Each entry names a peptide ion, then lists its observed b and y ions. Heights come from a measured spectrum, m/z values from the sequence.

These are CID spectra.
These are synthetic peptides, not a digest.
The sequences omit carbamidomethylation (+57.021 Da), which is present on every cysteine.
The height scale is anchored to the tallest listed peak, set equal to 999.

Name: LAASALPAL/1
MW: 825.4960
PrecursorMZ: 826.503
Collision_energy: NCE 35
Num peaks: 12
256.166 13 b3
300.192 86 y3
343.198 28 b4
413.276 89 y4
414.235 209 b5
484.313 14 y5
527.319 999 b6
571.345 14 y6
624.372 44 b7
642.382 30 y7
695.409 189 b8
713.419 10 y8

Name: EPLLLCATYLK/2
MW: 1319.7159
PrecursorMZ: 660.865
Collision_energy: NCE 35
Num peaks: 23
227.103 14 b2
260.197 29 y2
298.176 1 y5 2+
340.187 10 b3
378.191 2 y6 2+
423.260 103 y3
434.733 9 y7 2+
453.271 19 b4
491.276 36 y8 2+
524.308 101 y4
566.355 26 b5
595.345 167 y5
596.344 47 y10 2+
726.385 5 b6
755.376 999 y6
797.423 9 b7
868.460 749 y7
898.470 11 b8
981.544 109 y8
1061.534 5 b9
1094.628 27 y9
1174.618 10 b10
1191.681 1 y10

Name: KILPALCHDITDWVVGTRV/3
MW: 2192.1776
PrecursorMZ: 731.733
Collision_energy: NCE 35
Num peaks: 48
242.186 46 b2
262.184 32 b5 2+
266.166 22 y5 2+
274.187 65 y2
355.270 159 b3
375.235 86 y3
432.257 401 y4
452.323 42 b4
466.253 51 y8 2+
467.271 87 b8 2+
523.360 73 b5
524.784 336 b9 2+
531.325 681 y5
573.319 113 y10 2+
581.326 374 b10 2+
630.393 539 y6
631.850 306 b11 2+
636.444 181 b6
689.363 814 b12 2+
699.362 647 y12 2+
779.378 173 y13 2+
782.403 399 b13 2+
796.475 114 b7
816.473 535 y7
831.937 623 b14 2+
835.920 186 y14 2+
871.438 99 y15 2+
881.471 551 b15 2+
909.982 92 b16 2+
919.965 964 y16 2+
931.500 309 y8
933.534 96 b8
960.506 157 b17 2+
976.507 999 y17 2+
1032.547 991 y9
1033.049 991 y18 2+
1038.557 439 b18 2+
1048.561 71 b9
1145.631 123 y10
1161.645 31 b10
1260.658 86 y11
1262.693 28 b11
1377.719 31 b12
1397.717 33 y12
1557.748 12 y13
1563.799 7 b13
1670.832 5 y14
1741.869 3 y15

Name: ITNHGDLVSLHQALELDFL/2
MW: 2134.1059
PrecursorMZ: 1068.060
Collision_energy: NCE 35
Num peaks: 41
466.241 28 b4
469.241 5 b9 2+
507.281 16 y4
523.262 23 b5
543.285 5 y9 2+
594.312 4 b11 2+
636.324 38 y5
638.289 72 b6
658.341 68 b12 2+
693.860 133 b13 2+
749.408 33 y6
749.419 33 y13 2+
750.402 179 b14 2+
751.373 67 b7
806.933 57 y14 2+
814.923 608 b15 2+
820.445 23 y7
835.443 9 y15 2+
850.442 269 b8
871.465 389 b16 2+
903.973 27 y16 2+
937.474 69 b9
948.504 50 y8
960.994 88 y17 2+
1002.513 999 b18 2+
1050.558 331 b10
1085.563 126 y9
1187.617 127 b11
1198.647 50 y10
1285.679 220 y11
1315.675 121 b12
1384.747 32 y12
1386.712 96 b13
1497.831 59 y13
1499.797 152 b14
1612.858 11 y14
1628.839 63 b15
1669.880 51 y15
1741.923 3 b16
1806.938 2 y16
1856.950 13 b17

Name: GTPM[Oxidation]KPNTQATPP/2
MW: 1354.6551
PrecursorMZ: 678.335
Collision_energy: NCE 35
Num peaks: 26
213.123 279 y2
256.129 1 b3
314.171 27 y3
385.208 10 y4
403.165 2 b4
477.256 1 y9 2+
486.234 1 b9 2+
513.267 49 y5
521.753 1 b10 2+
531.260 5 b5
572.277 24 b11 2+
599.300 548 y11 2+
614.314 7 y6
620.803 38 b12 2+
628.312 10 b6
649.824 1 y12 2+
728.357 1 y7
742.355 6 b7
825.410 55 y8
843.403 17 b8
953.505 18 y9
971.461 21 b9
1042.499 58 b10
1100.541 6 y10
1143.546 999 b11
1197.593 6 y11

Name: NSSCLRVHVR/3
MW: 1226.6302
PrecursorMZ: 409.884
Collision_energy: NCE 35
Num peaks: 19
175.119 14 y1
202.082 145 b2
206.127 2 y3 2+
274.187 16 y2
289.114 5 b3
333.712 38 y5 2+
359.669 6 b6 2+
390.254 399 y6 2+
411.246 5 y3
449.145 6 b4
470.269 135 y7 2+
510.315 15 y4
513.785 999 y8 2+
527.267 8 b9 2+
557.301 583 y9 2+
562.229 525 b5
666.416 1 y5
718.330 1 b6
954.457 1 b8

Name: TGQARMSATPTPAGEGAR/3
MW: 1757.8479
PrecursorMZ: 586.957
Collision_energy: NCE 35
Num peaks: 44
175.119 10 y1
245.124 7 y5 2+
246.156 8 y2
287.135 14 b3
303.178 48 y3
323.160 8 b6 2+
329.169 714 y7 2+
358.172 22 b4
366.677 12 b7 2+
379.693 28 y8 2+
402.195 65 b8 2+
428.220 868 y9 2+
432.220 30 y4
452.719 424 b9 2+
478.743 271 y10 2+
489.242 191 y5
501.245 49 b10 2+
514.262 85 y11 2+
514.273 85 b5
551.769 527 b11 2+
557.778 34 y12 2+
560.279 217 y6
600.296 31 b12 2+
623.298 18 y13 2+
635.814 95 b13 2+
645.314 27 b6
657.331 915 y7
664.325 16 b14 2+
701.349 17 y14 2+
728.846 51 b15 2+
732.346 37 b7
736.867 38 y15 2+
757.357 29 b16 2+
758.379 116 y8
800.897 30 y16 2+
803.383 205 b8
829.407 15 y17 2+
855.432 589 y9
904.431 999 b9
956.480 24 y10
1001.483 5 b10
1027.517 21 y11
1102.531 155 b11
1114.549 1 y12

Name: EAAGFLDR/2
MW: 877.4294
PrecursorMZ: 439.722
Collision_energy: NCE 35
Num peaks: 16
175.119 50 y1
201.087 48 b2
272.124 26 b3
290.146 333 y2
304.164 23 y5 2+
329.146 9 b4
339.682 313 y6 2+
375.201 24 y7 2+
403.230 999 y3
476.214 22 b5
550.298 197 y4
589.298 9 b6
607.320 184 y5
678.357 111 y6
704.325 8 b7
749.394 13 y7

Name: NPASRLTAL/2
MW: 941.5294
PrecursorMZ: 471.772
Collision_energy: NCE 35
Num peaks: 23
132.102 1 y1
203.139 401 y2
212.103 202 b2
263.640 6 b5 2+
283.140 112 b3
287.190 9 y5 2+
304.187 134 y3
320.182 12 b6 2+
330.706 7 y6 2+
366.224 135 y7 2+
370.172 51 b4
370.706 244 b7 2+
406.225 665 b8 2+
414.751 999 y8 2+
417.271 81 y4
526.273 115 b5
573.372 128 y5
639.357 231 b6
660.404 562 y6
731.441 327 y7
740.405 608 b7
811.442 220 b8
828.494 23 y8

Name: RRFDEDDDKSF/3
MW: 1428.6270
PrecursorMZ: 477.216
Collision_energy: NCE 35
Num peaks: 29
157.108 7 b2 2+
166.086 75 y1
191.110 1 y3 2+
248.624 1 y4 2+
253.118 46 y2
288.156 94 b4 2+
306.137 5 y5 2+
313.210 4 b2
352.677 13 b5 2+
381.213 33 y3
410.191 61 b6 2+
428.172 51 y7 2+
460.278 87 b3
467.704 999 b7 2+
485.685 3 y8 2+
496.240 22 y4
525.218 95 b8 2+
559.220 7 y9 2+
575.305 15 b4
589.265 218 b9 2+
611.267 15 y5
632.781 52 b10 2+
637.270 2 y10 2+
704.347 2 b5
726.294 10 y6
819.374 2 b6
855.337 20 y7
934.401 2 b7
1049.428 4 b8

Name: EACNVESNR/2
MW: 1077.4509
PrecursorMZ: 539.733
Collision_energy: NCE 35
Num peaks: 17
175.119 48 y1
201.087 26 b2
253.122 3 y4 2+
289.162 74 y2
361.118 63 b3
376.194 463 y3
439.693 271 y7 2+
475.161 705 b4
475.211 705 y8 2+
505.237 999 y4
574.229 90 b5
604.305 144 y5
703.272 45 b6
718.348 197 y6
878.378 45 y7
904.346 18 b8
949.416 75 y8

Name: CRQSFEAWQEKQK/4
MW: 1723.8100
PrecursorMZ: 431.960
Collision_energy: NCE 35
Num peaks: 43
138.089 1 y2 2+
147.113 11 y1
159.073 14 b2 2+
178.108 1 y4 3+
202.137 8 y3 2+
223.102 42 b3 2+
266.618 100 b4 2+
266.658 100 y4 2+
275.171 18 y2
282.820 5 y6 3+
306.500 17 y7 3+
317.139 267 b2
330.687 18 y5 2+
340.153 171 b5 2+
349.514 21 y8 3+
398.536 155 y9 3+
403.266 32 y3
404.674 249 b6 2+
423.727 975 y6 2+
427.547 2 y10 3+
440.193 18 b7 2+
445.198 87 b3
459.246 559 y7 2+
470.233 14 y11 3+
484.223 9 b11 3+
522.267 9 y12 3+
523.767 999 y8 2+
526.909 24 b12 3+
532.230 238 b4
532.309 238 y4
533.232 97 b8 2+
597.301 462 y9 2+
640.817 119 y10 2+
660.367 19 y5
679.298 57 b5
704.846 12 y11 2+
782.897 1 y12 2+
808.341 9 b6
846.447 4 y6
879.378 5 b7
917.484 1 y7
1046.526 1 y8
1065.457 1 b8